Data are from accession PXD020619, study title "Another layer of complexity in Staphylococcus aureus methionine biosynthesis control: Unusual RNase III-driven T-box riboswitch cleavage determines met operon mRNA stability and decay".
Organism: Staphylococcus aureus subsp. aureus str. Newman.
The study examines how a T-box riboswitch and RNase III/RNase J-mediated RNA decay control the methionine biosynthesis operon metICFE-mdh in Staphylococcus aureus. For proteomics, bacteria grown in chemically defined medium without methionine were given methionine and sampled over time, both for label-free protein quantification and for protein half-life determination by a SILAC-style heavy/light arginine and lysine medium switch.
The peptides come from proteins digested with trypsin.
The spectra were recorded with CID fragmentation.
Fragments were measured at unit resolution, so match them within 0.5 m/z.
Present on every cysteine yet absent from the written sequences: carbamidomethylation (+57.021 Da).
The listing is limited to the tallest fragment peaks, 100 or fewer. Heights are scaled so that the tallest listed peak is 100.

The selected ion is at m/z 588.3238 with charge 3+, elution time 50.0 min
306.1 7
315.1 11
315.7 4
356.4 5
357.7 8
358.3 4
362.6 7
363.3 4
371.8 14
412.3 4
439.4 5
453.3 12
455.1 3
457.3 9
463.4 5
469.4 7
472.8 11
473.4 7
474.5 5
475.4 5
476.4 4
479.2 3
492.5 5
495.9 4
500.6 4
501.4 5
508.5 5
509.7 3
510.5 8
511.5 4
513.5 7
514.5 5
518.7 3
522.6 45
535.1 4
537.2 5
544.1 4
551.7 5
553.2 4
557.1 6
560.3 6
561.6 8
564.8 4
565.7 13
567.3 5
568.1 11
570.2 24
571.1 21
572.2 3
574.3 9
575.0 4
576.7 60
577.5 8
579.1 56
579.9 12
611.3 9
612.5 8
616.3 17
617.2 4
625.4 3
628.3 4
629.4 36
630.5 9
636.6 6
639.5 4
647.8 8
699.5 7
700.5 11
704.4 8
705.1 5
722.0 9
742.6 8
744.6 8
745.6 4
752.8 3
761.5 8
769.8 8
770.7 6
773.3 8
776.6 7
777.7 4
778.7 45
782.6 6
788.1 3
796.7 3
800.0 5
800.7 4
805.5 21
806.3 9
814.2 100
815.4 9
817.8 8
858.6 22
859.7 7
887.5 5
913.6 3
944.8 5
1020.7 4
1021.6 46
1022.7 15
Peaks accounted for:
356.4: y3
371.8: b7^2
453.3: b8^2
469.4: y4
492.5: b5
565.7: b10-H2O^2
568.1: y9^2
574.3: b10^2
611.3: b6-H2O
616.3: y5
617.2: y5+i
629.4: b6
630.5: b6+i
722.0: y12^2
742.6: b7
744.6: y6
745.6: y6+i
778.7: y13^2
814.2: y14^2
858.6: y7
859.7: y7+i
1021.6: y8
1022.7: y8+i
Sequence: K(+8)ALGNHIYNQFINSK(+8), secure, 99%
Mods: a heavy SILAC label on K1 and a heavy SILAC label on K15; Calculated monoisotopic mass: 1761.9497 Da; Precursor mass error: -0.1 ppm; Share of listed intensity explained: 40%; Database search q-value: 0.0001; Observed mass: 1761.950 Da; Order taken from the database: G4-N5, N13-K15